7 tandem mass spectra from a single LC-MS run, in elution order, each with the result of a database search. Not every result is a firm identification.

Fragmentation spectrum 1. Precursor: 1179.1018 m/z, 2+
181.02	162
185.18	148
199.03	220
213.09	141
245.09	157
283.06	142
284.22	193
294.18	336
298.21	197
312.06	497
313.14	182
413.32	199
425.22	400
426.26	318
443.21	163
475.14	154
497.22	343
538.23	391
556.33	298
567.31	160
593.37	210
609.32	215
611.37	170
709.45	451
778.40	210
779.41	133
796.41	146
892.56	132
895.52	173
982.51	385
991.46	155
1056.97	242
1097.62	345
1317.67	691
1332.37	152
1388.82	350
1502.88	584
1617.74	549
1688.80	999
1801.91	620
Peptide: MLPTIIADNAGYDSADLVAQLR[+10.0083]
Conf.: secure, 99%
Precursor neutral mass: 2356.189 Da
Identified fragments:
181.02	162	?
185.18	148	y1
199.03	220	?
213.09	141	?
245.09	157	b2
283.06	142	?
284.22	193	?
294.18	336	?
298.21	197	y2
312.06	497	?
313.14	182	?
413.32	199	?
425.22	400	b4-H2O
426.26	318	?
443.21	163	b4
475.14	154	?
497.22	343	y4
538.23	391	b5-H2O
556.33	298	b5
567.31	160	?
593.37	210	?
609.32	215	?
611.37	170	?
709.45	451	y6
778.40	210	?
779.41	133	?
796.41	146	?
892.56	132	y17-H2O++
895.52	173	y8
982.51	385	y9
991.46	155	?
1056.97	242	y20++
1097.62	345	y10
1317.67	691	y12
1332.37	152	?
1388.82	350	y13
1502.88	584	y14
1617.74	549	y15
1688.80	999	y16
1801.91	620	y17

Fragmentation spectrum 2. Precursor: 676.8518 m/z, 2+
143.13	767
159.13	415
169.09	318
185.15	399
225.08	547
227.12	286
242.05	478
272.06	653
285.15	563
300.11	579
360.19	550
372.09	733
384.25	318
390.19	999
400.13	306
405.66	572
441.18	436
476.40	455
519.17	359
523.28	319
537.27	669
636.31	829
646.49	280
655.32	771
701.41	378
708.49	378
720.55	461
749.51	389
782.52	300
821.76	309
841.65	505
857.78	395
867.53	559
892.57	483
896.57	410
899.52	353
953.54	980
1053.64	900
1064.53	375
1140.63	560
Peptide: [+57.0215]-LEWFSTLFPR
Conf.: favoured, 65%
Other candidates: LE[+57.0215]WFSTLFPR [outside chance, 5%]
These differ only in where the modification sits.
Precursor neutral mass: 1351.689 Da
Identified fragments, assuming the first:
143.13	767	a1
159.13	415	W immonium
169.09	318	?
185.15	399	?
225.08	547	?
227.12	286	?
242.05	478	?
272.06	653	y2 or a2
285.15	563	?
300.11	579	b2
360.19	550	?
372.09	733	?
384.25	318	?
390.19	999	?
400.13	306	?
405.66	572	?
441.18	436	?
476.40	455	?
519.17	359	?
523.28	319	?
537.27	669	?
636.31	829	?
646.49	280	?
655.32	771	?
701.41	378	?
708.49	378	?
720.55	461	y6
749.51	389	?
782.52	300	?
821.76	309	?
841.65	505	?
857.78	395	?
867.53	559	y7
892.57	483	?
896.57	410	?
899.52	353	?
953.54	980	?
1053.64	900	y8
1064.53	375	?
1140.63	560	?

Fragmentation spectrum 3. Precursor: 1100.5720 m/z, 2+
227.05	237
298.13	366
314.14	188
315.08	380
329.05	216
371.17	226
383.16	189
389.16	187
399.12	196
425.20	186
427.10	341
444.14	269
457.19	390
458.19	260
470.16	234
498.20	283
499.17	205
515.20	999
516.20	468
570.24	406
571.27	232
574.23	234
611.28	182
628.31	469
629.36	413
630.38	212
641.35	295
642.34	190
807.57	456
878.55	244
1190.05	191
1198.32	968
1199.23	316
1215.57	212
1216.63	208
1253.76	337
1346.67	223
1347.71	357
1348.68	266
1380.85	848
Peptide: TWTLC[+57.0215]GTPEYLAPEIILSK[+8.0142]
Conf.: uncertain, 55%
Precursor neutral mass: 2199.129 Da
Identified fragments:
227.05	237	?
298.13	366	?
314.14	188	?
315.08	380	?
329.05	216	?
371.17	226	b3-H2O
383.16	189	?
389.16	187	b3
399.12	196	?
425.20	186	?
427.10	341	?
444.14	269	?
457.19	390	?
458.19	260	?
470.16	234	?
498.20	283	?
499.17	205	?
515.20	999	?
516.20	468	?
570.24	406	?
571.27	232	?
574.23	234	?
611.28	182	?
628.31	469	?
629.36	413	?
630.38	212	?
641.35	295	?
642.34	190	?
807.57	456	y7
878.55	244	y8
1190.05	191	?
1198.32	968	?
1199.23	316	?
1215.57	212	?
1216.63	208	?
1253.76	337	?
1346.67	223	?
1347.71	357	?
1348.68	266	?
1380.85	848	y12

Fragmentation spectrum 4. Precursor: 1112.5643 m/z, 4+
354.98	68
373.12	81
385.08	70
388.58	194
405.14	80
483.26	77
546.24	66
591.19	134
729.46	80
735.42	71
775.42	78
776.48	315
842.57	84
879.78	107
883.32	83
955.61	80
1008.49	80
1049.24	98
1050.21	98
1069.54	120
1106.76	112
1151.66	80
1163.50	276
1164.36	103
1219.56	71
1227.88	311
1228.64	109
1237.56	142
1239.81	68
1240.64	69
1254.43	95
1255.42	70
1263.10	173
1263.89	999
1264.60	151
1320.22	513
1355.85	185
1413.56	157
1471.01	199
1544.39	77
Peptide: THLYTLILNPDNSFEILVDQSVVNSGNLLNDMTPPVNPSR[+10.0083]
Conf.: probable, 90%
Precursor neutral mass: 4446.228 Da
Identified fragments:
354.98	68	?
373.12	81	?
385.08	70	?
388.58	194	y7++
405.14	80	?
483.26	77	y4
546.24	66	?
591.19	134	?
729.46	80	b6
735.42	71	?
775.42	78	?
776.48	315	y7
842.57	84	b7
879.78	107	b15++
883.32	83	?
955.61	80	b8
1008.49	80	y9
1049.24	98	?
1050.21	98	?
1069.54	120	b9
1106.76	112	?
1151.66	80	?
1163.50	276	?
1164.36	103	?
1219.56	71	y11-H2O
1227.88	311	?
1228.64	109	?
1237.56	142	y11
1239.81	68	?
1240.64	69	?
1254.43	95	?
1255.42	70	?
1263.10	173	?
1263.89	999	?
1264.60	151	b11-NH3
1320.22	513	?
1355.85	185	?
1413.56	157	?
1471.01	199	?
1544.39	77	?

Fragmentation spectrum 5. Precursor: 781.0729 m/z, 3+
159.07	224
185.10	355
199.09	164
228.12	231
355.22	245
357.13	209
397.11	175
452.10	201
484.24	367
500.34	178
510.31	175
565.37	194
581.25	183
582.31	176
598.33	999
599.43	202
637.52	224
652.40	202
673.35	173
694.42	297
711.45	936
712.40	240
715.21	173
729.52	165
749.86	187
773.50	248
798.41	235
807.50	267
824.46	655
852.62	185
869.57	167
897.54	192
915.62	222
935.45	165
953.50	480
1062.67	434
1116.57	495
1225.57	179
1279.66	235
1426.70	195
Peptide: LGLALNFSVFYYEILNSPDR[+10.0083]
Conf.: secure, 99%
Precursor neutral mass: 2340.197 Da
Identified fragments:
159.07	224	?
185.10	355	y1
199.09	164	y3++
228.12	231	?
355.22	245	b4
357.13	209	?
397.11	175	y3
452.10	201	?
484.24	367	y4
500.34	178	?
510.31	175	?
565.37	194	b6-NH3
581.25	183	y5-NH3
582.31	176	?
598.33	999	y5
599.43	202	y5 13C
637.52	224	?
652.40	202	?
673.35	173	?
694.42	297	?
711.45	936	y6
712.40	240	?
715.21	173	?
729.52	165	b7
749.86	187	?
773.50	248	?
798.41	235	?
807.50	267	?
824.46	655	y7
852.62	185	?
869.57	167	?
897.54	192	b9-H2O
915.62	222	b9
935.45	165	y8-H2O
953.50	480	y8
1062.67	434	b10
1116.57	495	y9
1225.57	179	b11
1279.66	235	y10
1426.70	195	y11

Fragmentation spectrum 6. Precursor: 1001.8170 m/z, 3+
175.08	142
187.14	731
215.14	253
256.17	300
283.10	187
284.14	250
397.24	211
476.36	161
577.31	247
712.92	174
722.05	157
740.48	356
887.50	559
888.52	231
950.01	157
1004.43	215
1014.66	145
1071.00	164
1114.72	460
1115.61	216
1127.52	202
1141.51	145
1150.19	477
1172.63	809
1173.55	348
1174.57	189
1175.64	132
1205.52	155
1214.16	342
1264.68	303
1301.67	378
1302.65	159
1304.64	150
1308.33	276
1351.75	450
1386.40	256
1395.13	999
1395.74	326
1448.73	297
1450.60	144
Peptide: TLSSSTQASLEIDSLFEGIDFYTSITR with a sodium ion in place of a proton (+21.982 Da); the site is not settled
Conf.: probable, 90%
Precursor neutral mass: 3002.429 Da
Identified fragments:
175.08	142	y1
187.14	731	a2
215.14	253	b2
256.17	300	?
283.10	187	?
284.14	250	b3-H2O
397.24	211	?
476.36	161	y4 or b5
577.31	247	y5 or b6
712.92	174	b14-H2O++
722.05	157	b14++
740.48	356	y6
887.50	559	y7
888.52	231	y7 13C
950.01	157	y16++
1004.43	215	?
1014.66	145	y17++
1071.00	164	y18++
1114.72	460	y19++
1115.61	216	y9
1127.52	202	?
1141.51	145	?
1150.19	477	y20++
1172.63	809	y10
1173.55	348	y10 13C
1174.57	189	?
1175.64	132	?
1205.52	155	?
1214.16	342	y21++ or b22++
1264.68	303	y22++ or b23++
1301.67	378	y11
1302.65	159	y11 13C
1304.64	150	?
1308.33	276	y23++ or b24++
1351.75	450	y24++
1386.40	256	y25-H2O++
1395.13	999	y25++
1395.74	326	?
1448.73	297	y12
1450.60	144	?

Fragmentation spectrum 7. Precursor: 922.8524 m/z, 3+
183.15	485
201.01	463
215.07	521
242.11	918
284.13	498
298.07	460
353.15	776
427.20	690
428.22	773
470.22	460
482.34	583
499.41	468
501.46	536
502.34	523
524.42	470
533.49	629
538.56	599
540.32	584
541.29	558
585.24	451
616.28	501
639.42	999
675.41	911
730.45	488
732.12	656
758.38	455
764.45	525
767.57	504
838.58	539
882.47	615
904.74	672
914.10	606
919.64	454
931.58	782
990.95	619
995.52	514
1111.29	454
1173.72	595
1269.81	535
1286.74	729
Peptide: [+57.0215]-IQQLVQDIASLTLLEISDLNELLK
Conf.: outside chance, 35%
Precursor neutral mass: 2765.535 Da
Identified fragments:
183.15	485	?
201.01	463	?
215.07	521	?
242.11	918	?
284.13	498	?
298.07	460	?
353.15	776	?
427.20	690	b3
428.22	773	?
470.22	460	?
482.34	583	?
499.41	468	?
501.46	536	?
502.34	523	y4
524.42	470	?
533.49	629	?
538.56	599	?
540.32	584	b4
541.29	558	?
585.24	451	?
616.28	501	y5
639.42	999	b5
675.41	911	b12-H2O++
730.45	488	?
732.12	656	b13-H2O++
758.38	455	?
764.45	525	?
767.57	504	b6
838.58	539	?
882.47	615	b7
904.74	672	?
914.10	606	?
919.64	454	?
931.58	782	y8
990.95	619	?
995.52	514	b8
1111.29	454	?
1173.72	595	y10
1269.81	535	?
1286.74	729	y11

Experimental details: Species of origin: Homo sapiens. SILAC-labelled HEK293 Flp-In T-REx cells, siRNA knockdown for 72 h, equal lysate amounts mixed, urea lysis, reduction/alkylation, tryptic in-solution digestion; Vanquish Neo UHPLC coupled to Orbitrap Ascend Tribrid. Experimental condition: strain: HEK293 Flp-In T-REx; material: whole cell lysate; medium: SILAC DMEM high glucose with 10% dialyzed FBS; time: 72 h after siRNA transfection; silac mix: TRABD siRNA versus non-targeting siRNA. Enzyme: trypsin. The instrument in this experiment was Orbitrap Ascend; ions were fragmented by HCD. Fragment m/z values are accurate only to about 0.5.